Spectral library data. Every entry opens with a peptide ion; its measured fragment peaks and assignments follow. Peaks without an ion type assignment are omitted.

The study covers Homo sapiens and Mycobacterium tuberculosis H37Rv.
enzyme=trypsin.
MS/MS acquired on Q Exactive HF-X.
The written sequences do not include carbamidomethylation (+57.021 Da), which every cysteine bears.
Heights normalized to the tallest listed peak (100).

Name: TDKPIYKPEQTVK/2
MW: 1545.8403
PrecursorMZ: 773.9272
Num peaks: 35
101.0710 4 Imm-Q
129.1020 100 y1-H2O
130.0860 5 y1-NH3
147.1130 9 y1
183.1490 6 PI-CO internal
211.1440 5 PI internal
217.0820 3 b2
244.1290 8 DK internal
246.1810 3 y2
292.1650 5 YK internal
327.1660 6 b3-H2O
339.2390 2 KPI internal
345.1760 5 b3
347.2280 3 y3
355.1610 3 PEQ internal
374.2070 4 PIY internal
442.2290 2 b4
456.2090 2 PEQT internal
475.2870 3 y4
502.3020 5 KPIY internal
555.3140 4 b5
601.8420 17 y10 2+
656.8850 3 y11-H2O 2+
665.8890 16 y11 2+
683.3720 4 y6-H2O
701.3820 30 y6
718.3780 4 b6
764.9230 2 parent-H2O 2+
765.4210 3 parent-NH3 2+
829.4780 9 y7
846.4760 2 b7
992.5400 14 y8
1105.6250 4 y9
1184.6680 3 y10-H2O
1202.6770 35 y10
ID confidence: 99%